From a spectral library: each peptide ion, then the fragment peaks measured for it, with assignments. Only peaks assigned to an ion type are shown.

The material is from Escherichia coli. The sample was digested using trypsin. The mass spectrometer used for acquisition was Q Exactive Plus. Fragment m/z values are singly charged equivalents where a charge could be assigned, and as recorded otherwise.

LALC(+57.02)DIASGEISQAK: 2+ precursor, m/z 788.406
129.102 4 y1-H2O
133.043 14 imm C(cam)
157.133 17 a2
185.128 37 b2
218.149 13 y2
274.122 5 internal LC(+57.02)
276.065 5 internal C(+57.02)D
298.212 15 b3
389.147 37 internal LC(+57.02)D
433.239 18 y4
460.186 7 internal ALC(+57.02)D
545.275 5 a5
546.322 3 y5
573.266 25 b5
696.347 3 y13++
732.385 22 y7
819.420 54 y8
890.455 100 y9
1003.534 23 y10
1030.474 3 b10
1118.573 30 y11
1278.594 36 y12
1391.658 4 y13
Estimated confidence: secure, 99%